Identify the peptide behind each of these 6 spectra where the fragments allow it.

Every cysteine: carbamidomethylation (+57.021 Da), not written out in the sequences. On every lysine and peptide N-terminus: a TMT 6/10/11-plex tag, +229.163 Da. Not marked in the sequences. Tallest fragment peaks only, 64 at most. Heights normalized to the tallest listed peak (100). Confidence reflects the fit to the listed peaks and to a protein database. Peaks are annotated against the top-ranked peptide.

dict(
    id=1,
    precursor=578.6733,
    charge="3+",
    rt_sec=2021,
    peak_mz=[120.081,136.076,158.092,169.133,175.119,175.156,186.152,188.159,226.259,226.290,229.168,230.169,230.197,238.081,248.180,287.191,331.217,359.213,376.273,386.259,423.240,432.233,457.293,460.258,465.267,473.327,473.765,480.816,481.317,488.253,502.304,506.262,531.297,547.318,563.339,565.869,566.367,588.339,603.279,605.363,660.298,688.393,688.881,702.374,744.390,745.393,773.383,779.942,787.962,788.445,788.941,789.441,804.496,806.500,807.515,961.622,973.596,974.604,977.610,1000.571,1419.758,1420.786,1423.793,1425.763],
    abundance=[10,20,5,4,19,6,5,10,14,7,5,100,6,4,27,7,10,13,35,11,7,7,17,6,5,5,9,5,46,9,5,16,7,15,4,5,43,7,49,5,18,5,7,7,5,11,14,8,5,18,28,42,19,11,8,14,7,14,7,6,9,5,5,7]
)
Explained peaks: 230.169 [cleaved tag] | 331.217 [a1] | 359.213 [b1] | 376.273 [y1] | 460.258 [a2] | 481.317 [y4 2+] | 488.253 [b2] | 566.367 [y6 2+] | 603.279 [b3] | 660.298 [b4] | 745.393 [a5] | 773.383 [b5] | 961.622 [y4]
Plausible peptides:
1) EEN(deam)GIPMKK, near certain
Monoisotopic mass: 1733.0002 Da; Error: -1.2 ppm; Explained intensity: 42%; Backbone bonds with an ion: 6 of 8; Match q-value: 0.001; Protein's organism: Homo sapiens; Neutral mass: 1732.998 Da

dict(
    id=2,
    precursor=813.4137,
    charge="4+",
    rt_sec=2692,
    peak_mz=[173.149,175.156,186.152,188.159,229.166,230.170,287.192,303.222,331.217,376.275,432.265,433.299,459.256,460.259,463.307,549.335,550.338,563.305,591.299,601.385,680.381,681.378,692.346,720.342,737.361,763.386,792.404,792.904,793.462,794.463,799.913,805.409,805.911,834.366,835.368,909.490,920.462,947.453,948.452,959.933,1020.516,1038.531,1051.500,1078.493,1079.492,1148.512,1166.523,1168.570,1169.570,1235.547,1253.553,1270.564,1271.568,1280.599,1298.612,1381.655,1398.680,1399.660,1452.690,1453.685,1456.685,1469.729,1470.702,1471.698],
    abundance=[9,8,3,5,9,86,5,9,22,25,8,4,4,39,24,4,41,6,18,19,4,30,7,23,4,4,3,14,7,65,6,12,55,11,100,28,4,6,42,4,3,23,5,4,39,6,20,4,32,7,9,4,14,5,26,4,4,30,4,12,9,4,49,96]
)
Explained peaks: no ion series assigned
Plausible peptides: unknown
Neutral mass: 3249.626 Da

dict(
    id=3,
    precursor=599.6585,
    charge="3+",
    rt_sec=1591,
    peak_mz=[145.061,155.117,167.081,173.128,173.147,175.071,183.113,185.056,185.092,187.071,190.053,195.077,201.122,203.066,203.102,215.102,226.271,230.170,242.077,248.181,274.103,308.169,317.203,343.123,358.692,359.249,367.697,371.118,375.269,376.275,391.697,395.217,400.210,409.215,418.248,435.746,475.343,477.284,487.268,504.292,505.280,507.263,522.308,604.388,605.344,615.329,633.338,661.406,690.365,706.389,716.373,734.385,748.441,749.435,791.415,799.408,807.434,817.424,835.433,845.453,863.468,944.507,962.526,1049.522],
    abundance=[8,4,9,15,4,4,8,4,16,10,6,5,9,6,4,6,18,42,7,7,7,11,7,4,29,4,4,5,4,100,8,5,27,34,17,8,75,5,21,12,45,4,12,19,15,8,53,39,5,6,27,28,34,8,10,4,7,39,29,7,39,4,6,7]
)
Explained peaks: 145.061 [internal SG] | 173.128 [internal TV-CO] | 175.071 [internal DS-CO] | 183.113 [internal TV-H2O] | 185.056 [internal DS-H2O] | 185.092 [internal TT-H2O] | 187.071 [internal GE] | 201.122 [internal TV] | 203.066 [internal DS] | 203.102 [internal TT] | 215.102 [internal VD] | 230.170 [cleaved tag] | 274.103 [internal SGE] | 317.203 [b1] | 359.249 [y1-NH3] | 376.275 [y1] | 418.248 [b2] | 475.343 [y2] | 477.284 [a3] | 487.268 [b3-H2O] | 505.280 [b3] | 604.388 [y3] | 605.344 [a4] | 615.329 [b4-H2O] | 633.338 [b4] | 661.406 [y4] | 690.365 [y11 2+] | 706.389 [a5] | 716.373 [b5-H2O] | 734.385 [b5] | 748.441 [y5] | 807.434 [a6] | 817.424 [b6-H2O] | 835.433 [b6] | 845.453 [y6-H2O] | 863.468 [y6] | 962.526 [y7] | 1049.522 [b8]
Plausible peptides:
1) STSQTTVDSGEVK, near certain
Monoisotopic mass: 1795.9569 Da; Error: -1.8 ppm; Explained intensity: 75%; Backbone bonds with an ion: 12 of 12; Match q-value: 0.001; Protein's organism: Homo sapiens; Neutral mass: 1795.954 Da

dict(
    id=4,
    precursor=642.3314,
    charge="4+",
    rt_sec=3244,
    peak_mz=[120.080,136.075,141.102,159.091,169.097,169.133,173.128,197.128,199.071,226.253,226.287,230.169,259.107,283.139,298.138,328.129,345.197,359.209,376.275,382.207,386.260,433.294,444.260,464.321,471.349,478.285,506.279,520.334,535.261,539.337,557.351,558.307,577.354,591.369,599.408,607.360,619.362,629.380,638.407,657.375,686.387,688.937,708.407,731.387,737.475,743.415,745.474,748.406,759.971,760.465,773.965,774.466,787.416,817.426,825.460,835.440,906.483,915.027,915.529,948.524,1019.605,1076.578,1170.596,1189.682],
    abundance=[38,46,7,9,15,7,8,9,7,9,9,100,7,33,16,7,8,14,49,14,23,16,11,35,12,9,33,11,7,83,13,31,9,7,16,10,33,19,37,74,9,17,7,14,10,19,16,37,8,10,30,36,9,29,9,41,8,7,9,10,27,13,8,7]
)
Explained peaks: 120.080 [imm. F] | 136.075 [imm. Y] | 230.169 [cleaved tag] | 345.197 [b1] | 376.275 [y1] | 433.294 [y2] | 444.260 [b2] | 520.334 [y3] | 539.337 [b3-H2O] | 557.351 [b3] | 607.360 [y4] | 686.387 [b4] | 708.407 [y5] | 743.415 [b5] | 906.483 [b6]
Plausible peptides:
1) DVLEGYN(deam)GTIFAYGQTSSGK, very likely
Monoisotopic mass: 2565.3004 Da; Error: -1.5 ppm; Explained intensity: 33%; Backbone bonds with an ion: 11 of 19; Neutral mass: 2565.296 Da

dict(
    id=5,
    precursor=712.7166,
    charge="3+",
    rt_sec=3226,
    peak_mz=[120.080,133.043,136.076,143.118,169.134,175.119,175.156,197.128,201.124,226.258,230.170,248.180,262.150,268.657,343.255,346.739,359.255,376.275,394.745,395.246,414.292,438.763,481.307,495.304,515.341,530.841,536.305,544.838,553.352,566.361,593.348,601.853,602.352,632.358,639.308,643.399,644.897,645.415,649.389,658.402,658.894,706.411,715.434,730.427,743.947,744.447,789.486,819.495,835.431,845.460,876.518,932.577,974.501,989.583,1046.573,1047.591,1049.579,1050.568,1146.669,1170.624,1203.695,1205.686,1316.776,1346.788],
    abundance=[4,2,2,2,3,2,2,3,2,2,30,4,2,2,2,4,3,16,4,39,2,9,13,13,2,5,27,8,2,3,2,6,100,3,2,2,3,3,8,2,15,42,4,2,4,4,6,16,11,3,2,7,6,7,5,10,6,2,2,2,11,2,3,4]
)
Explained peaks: 120.080 [imm. F] | 175.119 [y1] | 230.170 [cleaved tag] | 262.150 [y2] | 343.255 [b1] | 414.292 [b2] | 515.341 [b3] | 639.308 [y5] | 643.399 [b4] | 730.427 [b5] | 835.431 [y7] | 845.460 [b6] | 974.501 [b7] | 1049.579 [y9] | 1170.624 [b9-H2O]
Plausible peptides:
1) LATQSN(deam)EITIPVTFESR, very likely
Monoisotopic mass: 2135.1313 Da; Error: -1.6 ppm; Explained intensity: 15%; Backbone bonds with an ion: 12 of 16; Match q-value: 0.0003; Protein's organism: Homo sapiens; Neutral mass: 2135.128 Da

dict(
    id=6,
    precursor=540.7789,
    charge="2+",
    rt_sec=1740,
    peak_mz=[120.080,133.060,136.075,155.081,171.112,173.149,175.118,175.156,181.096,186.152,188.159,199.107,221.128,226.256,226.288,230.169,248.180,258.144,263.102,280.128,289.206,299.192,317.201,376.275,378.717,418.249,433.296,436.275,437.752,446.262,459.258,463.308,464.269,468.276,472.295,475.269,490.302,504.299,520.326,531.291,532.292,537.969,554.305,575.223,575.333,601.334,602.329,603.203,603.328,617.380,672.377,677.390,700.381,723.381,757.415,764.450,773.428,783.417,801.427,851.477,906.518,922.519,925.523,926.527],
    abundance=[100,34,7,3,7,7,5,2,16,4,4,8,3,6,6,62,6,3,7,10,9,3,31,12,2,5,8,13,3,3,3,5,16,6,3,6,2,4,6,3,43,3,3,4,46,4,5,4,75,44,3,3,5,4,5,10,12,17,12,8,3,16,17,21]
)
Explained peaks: 120.080 [imm. F] | 133.060 [y1] | 171.112 [internal PT-CO] | 181.096 [internal PT-H2O] | 199.107 [internal PT] | 230.169 [cleaved tag] | 263.102 [y2-NH3] | 280.128 [y2] | 289.206 [a1] | 317.201 [b1] | 418.249 [b2] | 475.269 [b3] | 504.299 [a4] | 532.292 [b4] | 575.333 [a5] | 603.328 [b5] | 700.381 [b6] | 773.428 [a7] | 783.417 [b7-H2O] | 801.427 [b7]
Plausible peptides:
1) STGGAPTFN, near certain
Monoisotopic mass: 1079.5450 Da; Error: -1.6 ppm; Explained intensity: 63%; Backbone bonds with an ion: 8 of 8; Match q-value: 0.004; Protein's organism: Homo sapiens; Neutral mass: 1079.543 Da

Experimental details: The sample was sourced from Homo sapiens. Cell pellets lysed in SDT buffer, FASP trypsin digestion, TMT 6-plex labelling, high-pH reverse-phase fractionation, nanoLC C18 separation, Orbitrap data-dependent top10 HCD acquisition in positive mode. Sample conditions: strain: SaOS-2; material: osteosarcoma cells; tmt mix: MST4 overexpression and empty vector control, three replicates each. Digestion protease: trypsin. MS instrument: Orbitrap Fusion | fragmentation: HCD.